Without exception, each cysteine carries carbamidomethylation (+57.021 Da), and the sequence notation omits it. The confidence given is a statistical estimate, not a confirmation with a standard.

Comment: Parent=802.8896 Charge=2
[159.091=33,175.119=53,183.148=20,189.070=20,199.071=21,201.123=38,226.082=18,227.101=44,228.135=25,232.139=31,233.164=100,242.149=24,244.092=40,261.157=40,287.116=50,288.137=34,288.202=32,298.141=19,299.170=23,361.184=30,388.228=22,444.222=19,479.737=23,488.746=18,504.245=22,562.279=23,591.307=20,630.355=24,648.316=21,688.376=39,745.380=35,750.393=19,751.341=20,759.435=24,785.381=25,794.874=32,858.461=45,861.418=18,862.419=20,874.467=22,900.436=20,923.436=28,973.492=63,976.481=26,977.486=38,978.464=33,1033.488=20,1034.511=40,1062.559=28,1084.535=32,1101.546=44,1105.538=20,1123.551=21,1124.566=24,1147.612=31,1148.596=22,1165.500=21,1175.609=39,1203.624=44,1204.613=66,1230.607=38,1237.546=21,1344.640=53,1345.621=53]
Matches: {"FLNEQDLDELVNR": "very likely"}
Modified residues: none; Molecular formula: C69H109N19O25; Calculated monoisotopic mass: 1603.7842 Da; Error: -12.2 ppm; Intensity explained: 28%; Protein's organism: Cricetulus griseus; Measured neutral mass: 1603.765 Da; Residues the ladder does not order: F1-L2, E9-L10, V11-N12
Marked peaks:
- y1, 175.119
- a2, 233.164
- b2, 261.157
- y3, 388.228
- b4, 504.245
- y5, 630.355
- y6, 745.380
- y7, 858.461
- y8, 973.492
- y9-NH3, 1084.535
- y9, 1101.546
- y10, 1230.607
- y11, 1344.640

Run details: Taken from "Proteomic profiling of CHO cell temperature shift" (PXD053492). Sample source (organism): Cricetulus griseus. The sample: strain: CHO-K1 (monoclonal antibody producing); material: cells; medium: SFM-II; treatment: temperature shift to 31 °C. The proteins were cleaved with trypsin. Mass spectrometer Orbitrap Eclipse, fragmentation HCD.